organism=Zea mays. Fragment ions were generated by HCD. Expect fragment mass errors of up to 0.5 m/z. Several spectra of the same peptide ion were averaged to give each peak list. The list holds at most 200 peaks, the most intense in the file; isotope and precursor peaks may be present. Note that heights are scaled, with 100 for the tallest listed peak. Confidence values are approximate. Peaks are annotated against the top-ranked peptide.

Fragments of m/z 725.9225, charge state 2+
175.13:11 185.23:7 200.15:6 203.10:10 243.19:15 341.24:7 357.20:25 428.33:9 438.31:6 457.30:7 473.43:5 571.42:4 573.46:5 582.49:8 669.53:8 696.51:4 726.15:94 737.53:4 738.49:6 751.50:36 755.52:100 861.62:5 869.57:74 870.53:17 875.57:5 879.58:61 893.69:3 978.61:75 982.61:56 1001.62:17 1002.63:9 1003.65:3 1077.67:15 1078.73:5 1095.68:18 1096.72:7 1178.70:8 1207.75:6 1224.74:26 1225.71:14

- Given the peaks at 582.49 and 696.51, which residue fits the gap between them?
  gap=114.02; residue=asparagine (N); residue mass=114.04

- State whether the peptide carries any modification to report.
  No, none.

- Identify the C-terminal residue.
  That is arginine (R).

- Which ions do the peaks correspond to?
  175.13 [y(1)]; 457.30 [y(4)]; 571.42 [y(5)]; 755.52 [y(7)]; 869.57 [y(8)]; 982.61 [y(9)]; 1095.68 [y(10)]; 1224.74 [y(11)]; 669.53 [y(12)++]; 582.49 [b(5)]; 696.51 [b(6)]; 737.53 [y(7)-H2O]; 738.49 [y(7)-NH3]; 1077.67 [y(10)-H2O]; 1207.75 [y(11)-NH3]; 870.53 [y(8) 13C]; 1096.72 [y(10) 13C]; 1225.71 [y(11) 13C]

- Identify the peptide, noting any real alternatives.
  LIEILNPSNKPGR
Confidence: 0.99

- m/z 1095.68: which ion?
  Peak m/z 1095.68 -> y(10): the last 10 residues (ILNPSNKPGR), charge 1+.

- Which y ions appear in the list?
  y1, y4, y5, y7, y8, y9, y10, y11 and y12.